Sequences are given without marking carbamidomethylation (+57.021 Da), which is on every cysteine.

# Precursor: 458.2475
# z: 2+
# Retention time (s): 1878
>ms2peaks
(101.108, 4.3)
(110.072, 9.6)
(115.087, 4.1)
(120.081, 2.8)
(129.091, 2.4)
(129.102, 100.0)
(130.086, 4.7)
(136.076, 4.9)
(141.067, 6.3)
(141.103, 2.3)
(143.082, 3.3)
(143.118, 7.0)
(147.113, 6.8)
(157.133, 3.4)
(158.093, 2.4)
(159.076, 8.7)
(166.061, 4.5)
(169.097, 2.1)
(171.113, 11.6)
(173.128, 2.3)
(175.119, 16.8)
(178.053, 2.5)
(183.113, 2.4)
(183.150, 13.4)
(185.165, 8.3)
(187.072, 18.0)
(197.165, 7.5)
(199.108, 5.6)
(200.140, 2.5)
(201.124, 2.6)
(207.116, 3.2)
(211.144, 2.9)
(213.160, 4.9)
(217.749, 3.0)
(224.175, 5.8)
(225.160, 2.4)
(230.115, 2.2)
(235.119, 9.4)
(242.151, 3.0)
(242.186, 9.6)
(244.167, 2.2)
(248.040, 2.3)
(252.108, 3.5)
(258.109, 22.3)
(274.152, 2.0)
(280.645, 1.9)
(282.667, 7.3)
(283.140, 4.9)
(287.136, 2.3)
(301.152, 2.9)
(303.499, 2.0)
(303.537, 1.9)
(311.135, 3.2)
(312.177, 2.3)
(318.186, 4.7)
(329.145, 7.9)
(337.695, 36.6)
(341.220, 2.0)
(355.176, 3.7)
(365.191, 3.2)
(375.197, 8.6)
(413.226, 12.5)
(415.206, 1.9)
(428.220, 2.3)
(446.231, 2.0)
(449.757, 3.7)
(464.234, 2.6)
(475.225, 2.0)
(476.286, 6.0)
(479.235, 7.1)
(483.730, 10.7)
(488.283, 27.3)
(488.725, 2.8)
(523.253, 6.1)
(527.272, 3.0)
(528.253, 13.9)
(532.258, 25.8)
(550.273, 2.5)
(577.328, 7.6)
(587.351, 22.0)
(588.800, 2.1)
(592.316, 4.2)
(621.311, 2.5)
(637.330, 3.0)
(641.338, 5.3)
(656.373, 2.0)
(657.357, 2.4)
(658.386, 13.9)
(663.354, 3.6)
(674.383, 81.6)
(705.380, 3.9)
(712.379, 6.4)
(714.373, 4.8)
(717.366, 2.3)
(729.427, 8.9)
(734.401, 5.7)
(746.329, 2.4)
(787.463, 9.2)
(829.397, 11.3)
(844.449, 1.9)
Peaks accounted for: [(175.119, "y1 +R"), (375.197, "y3 +AQ(deam)"), (488.283, "y4 +I"), (587.351, "y5 +V"), (658.386, "y6 +A"), (729.427, "y7 +A"), (844.449, "y8 +D"), (187.072, "b2 +AD"), (258.109, "b3 +A"), (329.145, "b4 +A"), (428.220, "b5 +V"), (158.093, "y1-NH3"), (287.136, "y2-NH3"), (311.135, "b4-H2O"), (159.076, "a2"), (230.115, "a3"), (301.152, "a4"), (242.151, "AAV internal")]
ID: ADAAVIAQ(deam)R (99%)
Modifications: deamidation on Q8
Elemental formula: C38H66N12O14
Theoretical neutral mass: 914.4821 Da
Error: -1.9 ppm
Bonds covered: 7 of 8
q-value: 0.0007
From protein: S-layer homology domain-containing protein (KB449_35480, A0ABT6TTT8)
Measured neutral mass: 914.480 Da
Residues whose order the peaks leave open: A7-Q8

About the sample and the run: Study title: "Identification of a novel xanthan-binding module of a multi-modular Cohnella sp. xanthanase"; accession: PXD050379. Sample origin: Cohnella sp. Recorded for this sample: strain: 56 VKM B-36720; genome: JAZDQE000000000; material: culture supernatant (secretome); extract: in-gel tryptic digest. Cleavage enzyme: trypsin. The spectra come from Q Exactive HF, and fragmentation was by HCD.